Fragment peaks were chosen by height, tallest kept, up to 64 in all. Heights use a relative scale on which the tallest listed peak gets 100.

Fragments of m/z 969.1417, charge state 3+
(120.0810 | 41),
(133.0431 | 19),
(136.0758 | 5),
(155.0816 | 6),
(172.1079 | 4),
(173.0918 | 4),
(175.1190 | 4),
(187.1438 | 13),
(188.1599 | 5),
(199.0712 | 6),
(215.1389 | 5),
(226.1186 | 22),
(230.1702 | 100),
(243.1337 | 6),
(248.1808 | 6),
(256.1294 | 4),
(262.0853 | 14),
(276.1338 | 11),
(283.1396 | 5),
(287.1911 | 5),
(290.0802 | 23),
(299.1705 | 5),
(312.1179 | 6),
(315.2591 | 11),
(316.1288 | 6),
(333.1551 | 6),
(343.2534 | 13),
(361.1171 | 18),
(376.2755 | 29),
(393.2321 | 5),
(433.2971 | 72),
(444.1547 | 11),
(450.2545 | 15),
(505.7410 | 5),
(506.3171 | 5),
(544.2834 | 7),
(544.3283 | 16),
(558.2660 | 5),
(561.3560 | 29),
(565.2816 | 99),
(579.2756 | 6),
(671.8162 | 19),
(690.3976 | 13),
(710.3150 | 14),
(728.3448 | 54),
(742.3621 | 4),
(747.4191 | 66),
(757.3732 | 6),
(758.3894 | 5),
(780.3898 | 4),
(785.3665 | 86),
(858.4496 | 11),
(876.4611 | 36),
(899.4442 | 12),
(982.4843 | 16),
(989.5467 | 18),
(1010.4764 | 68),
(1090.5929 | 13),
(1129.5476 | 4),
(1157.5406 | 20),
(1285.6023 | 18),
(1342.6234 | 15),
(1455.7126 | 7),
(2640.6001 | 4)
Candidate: (+229.16)-GYDYGPQFQGIC(+57.02)EATLEGEQGK(+229.16) (confidence 0.99)
Modified residues: a TMT 6/10/11-plex tag on the N-terminus, carbamidomethylation on C12 and a TMT 6/10/11-plex tag on K22; Monoisotopic mass: 2904.4006 Da; Organism: Mus musculus
Annotated peaks:
* 376.28 = y(1)+
* 433.30 = y(2)+
* 561.36 = y(3)+
* 690.40 = y(4)+
* 747.42 = y(5)+
* 876.46 = y(6)+
* 989.55 = y(7)+
* 1090.59 = y(8)+
* 287.19 = b(1)+
* 450.25 = b(2)+
* 565.28 = b(3)+
* 728.34 = b(4)+
* 785.37 = b(5)+
* 1010.48 = b(7)+
* 1157.54 = b(8)+
* 1285.60 = b(9)+
* 1342.62 = b(10)+
* 1455.71 = b(11)+
* 544.33 = y(3)-NH3+
* 858.45 = y(6)-H2O+
* 757.37 = a(5)+
* 982.48 = a(7)+
* 1129.55 = a(8)+
* 155.08 = internal GP
* 173.09 = internal AT
* 187.14 = internal TL-CO
* 215.14 = internal TL
* 226.12 = internal PQ
* 243.13 = internal LE
* 262.09 = internal C(+57.02)E-CO
* 276.13 = internal QF
* 283.14 = internal GPQ
* 290.08 = internal C(+57.02)E
* 299.17 = internal QGI
* 333.16 = internal FQG
* 361.12 = internal C(+57.02)EA
* 558.27 = internal PQFQG
* 120.08 = F immonium
* 133.04 = C(cam) immonium
* 136.08 = Y immonium
* 230.17 = intact tag

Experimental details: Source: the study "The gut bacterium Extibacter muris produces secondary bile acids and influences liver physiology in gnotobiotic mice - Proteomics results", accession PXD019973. Material from Mus musculus was analysed. Experimental condition: material: liver. Enzyme used for proteolysis: trypsin. For these measurements the instrument was Q Exactive HF.